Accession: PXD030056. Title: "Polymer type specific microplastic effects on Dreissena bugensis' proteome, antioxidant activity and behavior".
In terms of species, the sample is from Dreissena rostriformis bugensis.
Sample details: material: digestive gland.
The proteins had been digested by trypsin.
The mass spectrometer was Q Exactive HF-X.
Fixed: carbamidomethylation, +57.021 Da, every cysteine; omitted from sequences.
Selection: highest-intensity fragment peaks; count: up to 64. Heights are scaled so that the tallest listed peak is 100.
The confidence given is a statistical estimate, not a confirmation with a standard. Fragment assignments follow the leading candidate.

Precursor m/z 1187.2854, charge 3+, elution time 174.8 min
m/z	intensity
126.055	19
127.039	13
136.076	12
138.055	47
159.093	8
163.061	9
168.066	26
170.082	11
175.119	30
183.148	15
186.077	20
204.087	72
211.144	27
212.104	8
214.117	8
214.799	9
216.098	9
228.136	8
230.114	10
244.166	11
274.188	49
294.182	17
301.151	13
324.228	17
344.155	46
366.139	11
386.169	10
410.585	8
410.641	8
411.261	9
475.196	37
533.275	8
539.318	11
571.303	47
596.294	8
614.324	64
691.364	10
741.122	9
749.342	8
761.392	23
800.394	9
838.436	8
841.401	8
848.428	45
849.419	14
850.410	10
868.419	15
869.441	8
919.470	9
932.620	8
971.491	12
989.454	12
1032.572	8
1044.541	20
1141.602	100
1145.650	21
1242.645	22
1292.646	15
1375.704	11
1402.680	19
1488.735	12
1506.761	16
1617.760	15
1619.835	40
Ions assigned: 175.119 y1 | 183.148 internal PI-CO | 211.144 internal PI | 212.104 b2-H2O | 214.117 internal VN | 216.098 internal SQ | 230.114 b2 | 274.188 y2 | 294.182 internal PPV | 324.228 internal PII | 344.155 b3 | 411.261 internal PLIS | 475.196 b4 | 539.318 internal PLISQ | 571.303 y10++ | 614.324 y5 | 761.392 y6 | 800.394 y14-H2O++ | 848.428 y7 | 1044.541 y9 | 1141.602 y10 | 1242.645 y11 | 1292.646 b13 | 1375.704 b14-H2O | 1402.680 y12 | 1488.735 b15-H2O | 1506.761 b15 | 1617.760 y14 | 1619.835 b16
Top candidate: (+43.01)-SVNMPIIGGHSGVTIIPLISQCTPPVSFPQDVR
Probability correct: 0.90
Mods: carbamylation on the N-terminus
Formula: C157H255N43O47S2
Calculated mass: 3558.8327 Da
Bond coverage: 16 of 32
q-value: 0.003
From protein: Malate dehydrogenase (DPMN_015917, A0A9D4S426)
Protein positions: 191-223
Precursor neutral mass: 3558.834 Da
Order not shown by the fragments: S1-V2, P5-V13, T14-I15, P17-I19, S20-Q21, P25-V26, P29-D31